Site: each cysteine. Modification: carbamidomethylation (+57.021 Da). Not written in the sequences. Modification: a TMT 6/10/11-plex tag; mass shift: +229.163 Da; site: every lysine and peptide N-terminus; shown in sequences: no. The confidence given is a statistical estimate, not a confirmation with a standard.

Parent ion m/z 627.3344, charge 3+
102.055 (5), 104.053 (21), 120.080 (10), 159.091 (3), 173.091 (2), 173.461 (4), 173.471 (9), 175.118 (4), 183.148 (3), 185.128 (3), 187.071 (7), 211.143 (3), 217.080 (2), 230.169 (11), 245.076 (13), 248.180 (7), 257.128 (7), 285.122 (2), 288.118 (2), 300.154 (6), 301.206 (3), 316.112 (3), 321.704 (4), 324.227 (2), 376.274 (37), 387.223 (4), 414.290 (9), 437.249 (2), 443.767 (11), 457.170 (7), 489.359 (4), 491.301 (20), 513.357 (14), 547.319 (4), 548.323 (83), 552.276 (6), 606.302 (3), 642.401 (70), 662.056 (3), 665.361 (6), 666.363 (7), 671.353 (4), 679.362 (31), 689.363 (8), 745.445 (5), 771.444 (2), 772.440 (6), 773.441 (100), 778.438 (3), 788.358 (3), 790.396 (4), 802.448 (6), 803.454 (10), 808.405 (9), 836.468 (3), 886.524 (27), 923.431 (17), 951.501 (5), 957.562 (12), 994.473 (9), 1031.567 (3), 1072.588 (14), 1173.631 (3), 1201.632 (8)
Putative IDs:
  ALVEMLADEMGDK [99%]
Modified residues: only the fixed ones; Monoisotopic mass: 1878.9837 Da; Mass error: -1.2 ppm; Matched intensity: 76%; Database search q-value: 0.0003; Source protein: DnaJ homolog 1, mitochondrial (CTHT_0030270, G0S3Q7); Position in protein: 411-423; Species: Chaetomium thermophilum
Peak identities:
102.055  imm E
104.053  imm M
185.128  internal-LA
187.071  internal-AD
217.080  internal-DE-CO
230.169  intact tag
245.076  internal-DE
300.154  internal-LAD
301.206  b1+
316.112  internal-ADE
376.274  y1+
414.290  b2+
491.301  y2+
513.357  b3+
548.323  y3+
642.401  b4+
679.362  y4+
745.445  a5+
773.441  b5+
790.396  y12++
808.405  y5+
886.524  b6+
923.431  y6+
957.562  b7+
994.473  y7+
1072.588  b8+
1173.631  a9+
1201.632  b9+

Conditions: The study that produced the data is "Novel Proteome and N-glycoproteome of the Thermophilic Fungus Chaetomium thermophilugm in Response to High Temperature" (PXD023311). Origin (species): Thermochaetoides thermophila. Protease used: trypsin. Acquired on Q Exactive Plus with HCD.